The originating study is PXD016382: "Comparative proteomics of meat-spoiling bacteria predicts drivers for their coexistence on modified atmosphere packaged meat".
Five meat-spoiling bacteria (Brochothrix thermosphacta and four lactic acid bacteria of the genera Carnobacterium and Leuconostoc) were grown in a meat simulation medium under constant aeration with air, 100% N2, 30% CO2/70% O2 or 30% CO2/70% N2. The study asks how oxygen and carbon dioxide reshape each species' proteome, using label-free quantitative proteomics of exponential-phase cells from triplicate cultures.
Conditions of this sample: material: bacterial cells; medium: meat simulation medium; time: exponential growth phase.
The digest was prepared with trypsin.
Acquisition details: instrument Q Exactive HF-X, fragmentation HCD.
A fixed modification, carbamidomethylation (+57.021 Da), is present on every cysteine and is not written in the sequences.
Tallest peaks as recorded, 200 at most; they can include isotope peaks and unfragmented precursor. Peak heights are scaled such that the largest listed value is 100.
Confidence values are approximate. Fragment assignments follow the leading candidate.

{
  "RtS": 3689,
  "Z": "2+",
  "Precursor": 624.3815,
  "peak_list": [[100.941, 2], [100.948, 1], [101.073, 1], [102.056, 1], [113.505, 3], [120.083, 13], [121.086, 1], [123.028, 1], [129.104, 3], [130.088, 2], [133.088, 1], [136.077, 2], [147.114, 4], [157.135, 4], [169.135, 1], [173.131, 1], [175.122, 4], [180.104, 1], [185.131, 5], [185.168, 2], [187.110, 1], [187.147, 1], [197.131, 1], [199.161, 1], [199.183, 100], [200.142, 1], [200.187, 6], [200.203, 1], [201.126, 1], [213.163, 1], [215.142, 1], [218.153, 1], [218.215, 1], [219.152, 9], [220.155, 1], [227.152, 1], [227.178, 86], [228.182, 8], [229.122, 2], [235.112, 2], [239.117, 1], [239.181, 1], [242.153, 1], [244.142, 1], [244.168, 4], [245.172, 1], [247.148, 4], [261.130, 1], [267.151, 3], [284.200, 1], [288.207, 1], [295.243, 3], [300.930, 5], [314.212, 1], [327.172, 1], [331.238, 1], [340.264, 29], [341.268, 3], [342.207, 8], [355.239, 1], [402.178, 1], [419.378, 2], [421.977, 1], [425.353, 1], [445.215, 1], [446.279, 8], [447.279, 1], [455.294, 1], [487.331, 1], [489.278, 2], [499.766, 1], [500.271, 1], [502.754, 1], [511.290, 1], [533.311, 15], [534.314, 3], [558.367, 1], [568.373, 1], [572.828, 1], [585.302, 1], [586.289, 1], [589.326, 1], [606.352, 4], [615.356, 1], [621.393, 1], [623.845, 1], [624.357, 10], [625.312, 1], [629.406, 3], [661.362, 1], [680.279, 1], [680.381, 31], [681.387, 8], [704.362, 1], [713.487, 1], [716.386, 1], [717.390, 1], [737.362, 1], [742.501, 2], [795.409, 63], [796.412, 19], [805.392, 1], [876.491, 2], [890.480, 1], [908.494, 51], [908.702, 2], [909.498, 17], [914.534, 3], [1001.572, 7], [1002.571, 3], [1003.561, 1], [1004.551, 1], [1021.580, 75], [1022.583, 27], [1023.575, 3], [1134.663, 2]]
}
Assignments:
y1 +R 175.122
y2 +L 288.207
y4 +GT 446.279
y5 +S 533.311
y6 +F 680.381
y7 +D 795.409
y8 +L 908.494
y9 +L 1021.580
y9(2+) 511.290
y10 +I 1134.663
b2 +LI 227.178
b3 +L 340.264
b5 +LD 568.373
y8-18 890.480
y9-18 1003.561
y9-17 1004.551
a2 199.183
TL-28 internal 187.147
TL-18 internal 197.131
LD-28 internal 201.126
TL internal 215.142
LD internal 229.122
FS internal 235.112
LLD internal 342.207
ILLD internal 455.294
LLDF internal 489.278
F immonium 120.083
F immonium+i 121.086
a2+i 200.187
b2+i 228.182
b3+i 341.268
y4+i 447.279
y5+i 534.314
y6+i 681.387
y7+i 796.412
y8+i 909.498
y9+i 1022.583
Peptide candidates: {"LILLDFSGTLR": "99%"}
Modified residues: none
Chemical formula: C58H98N14O16
Precursor error: +16.0 ppm
Intensity explained: 80%
Cleavages seen: 9 of 10
Organism: Carnobacterium maltaromaticum
Measured neutral mass: 1246.748 Da